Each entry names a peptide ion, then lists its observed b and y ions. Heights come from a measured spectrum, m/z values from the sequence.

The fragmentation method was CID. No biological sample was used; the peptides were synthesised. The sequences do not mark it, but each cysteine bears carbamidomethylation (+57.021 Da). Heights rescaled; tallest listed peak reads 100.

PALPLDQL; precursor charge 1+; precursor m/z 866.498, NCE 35
282.18	2	b3+
375.19	2	y3+
379.23	1	b4+
492.32	5	b5+
585.32	100	y5+
607.34	36	b6+
698.41	22	y6+
735.40	16	b7+
769.45	4	y7+

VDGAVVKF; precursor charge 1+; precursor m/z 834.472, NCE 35
272.12	3	b3+
294.18	19	y2+
343.16	47	b4+
393.25	25	y3+
442.23	91	b5+
492.32	7	y4+
541.30	50	b6+
563.36	1	y5+
620.38	100	y6+
669.39	23	b7+
735.40	2	y7+

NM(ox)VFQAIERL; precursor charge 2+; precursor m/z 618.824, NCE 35
262.09	32	b2+
288.20	15	y2+
361.15	26	b3+
417.25	32	y3+
438.75	3	y7++
488.28	16	y8++
508.22	14	b4+
530.33	30	y4+
553.28	100	b9++
561.80	17	y9++
601.37	72	y5+
636.28	7	b5+
707.32	13	b6+
729.43	32	y6+
820.40	19	b7+
876.49	68	y7+
949.44	11	b8+
975.56	57	y8+
1105.55	5	b9+

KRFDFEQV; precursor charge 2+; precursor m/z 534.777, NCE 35
246.14	11	y2+
274.15	1	b4++
285.20	5	b2+
347.69	3	b5++
375.19	2	y3+
412.21	9	b6++
432.27	4	b3+
470.73	11	y7++
476.24	100	b7++
522.26	21	y4+
547.30	40	b4+
637.28	2	y5+
694.37	15	b5+
784.35	4	y6+
823.41	44	b6+
940.45	8	y7+
951.47	4	b7+

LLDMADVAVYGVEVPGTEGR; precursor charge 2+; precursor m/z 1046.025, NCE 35
361.18	1	y3+
519.25	2	y5+
582.29	1	y11++
616.30	100	y6+
659.31	2	b6+
715.37	25	y7+
716.88	9	y14++
758.38	5	b7+
774.39	1	y15++
829.41	10	b8+
844.42	28	y8+
875.43	2	y17++
928.48	18	b9+
932.94	3	y18++
943.48	10	y9+
989.48	2	y19++
1000.51	41	y10+
1091.54	15	b10+
1148.57	9	b11+
1163.57	35	y11+
1247.63	16	b12+
1262.64	12	y12+
1333.67	15	y13+
1376.68	21	b13+
1432.74	2	y14+
1475.74	41	b14+
1547.77	2	y15+

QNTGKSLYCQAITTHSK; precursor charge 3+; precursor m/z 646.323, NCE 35
234.14	11	y2+
243.11	6	b2+
287.15	3	y5++
344.16	11	b3+
365.20	3	b7++
371.20	14	y3+
379.21	8	y7++
401.18	5	b4+
443.24	5	y8++
446.73	12	b8++
472.25	29	y4+
523.26	31	y9++
526.75	9	b9++
529.27	3	b5+
573.30	100	y5+
590.77	11	b10++
604.79	23	y10++
616.30	6	b6+
626.29	18	b11++
661.33	5	y11++
682.84	5	b12++
686.38	88	y6+
704.85	15	y12++
729.39	5	b7+
733.36	2	b13++
757.42	65	y7+
768.90	3	y13++
783.88	3	b14++
797.41	29	y14++
847.93	58	y15++
852.41	32	b15++
885.48	31	y8+
892.45	6	b8+
895.93	11	b16++
904.95	17	y16++
1045.51	12	y9+
1052.48	3	b9+
1208.57	2	y10+

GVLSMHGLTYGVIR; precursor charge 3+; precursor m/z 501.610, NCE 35
157.10	4	b2+
270.18	3	b3+
288.20	3	y2+
304.18	8	y5++
354.71	6	y6++
357.21	6	b4+
387.27	4	y3+
398.21	6	b8++
439.76	3	y8++
444.29	20	y4+
448.74	5	b9++
488.25	3	b5+
508.29	2	y9++
530.27	6	b10++
558.78	3	b11++
573.81	8	y10++
607.36	9	y5+
608.31	12	b12++
617.32	20	y11++
664.86	24	b13++
673.87	100	y12++
708.40	7	y6+
795.42	3	b8+
896.47	3	b9+

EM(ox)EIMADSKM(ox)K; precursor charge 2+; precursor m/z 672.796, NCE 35
277.09	10	b2+
294.15	14	y2+
406.13	10	b3+
470.24	10	y8++
509.28	62	y4+
519.21	10	b4+
526.23	5	b9++
534.76	10	y9++
599.74	48	b10++
608.27	57	y10++
624.30	48	y5+
650.25	19	b5+
695.34	62	y6+
721.29	10	b6+
826.38	100	y7+
836.32	19	b7+
939.46	24	y8+
1051.44	10	b9+
1068.51	29	y9+
1198.48	10	b10+

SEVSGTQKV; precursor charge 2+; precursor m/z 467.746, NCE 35
217.08	83	b2+
246.18	10	y2+
316.15	39	b3+
359.71	14	y7++
374.24	5	y3+
403.18	15	b4+
409.21	38	b8++
424.23	2	y8++
460.20	4	b5+
475.29	4	y4+
532.31	26	y5+
561.25	4	b6+
619.34	88	y6+
689.31	18	b7+
718.41	100	y7+
817.41	23	b8+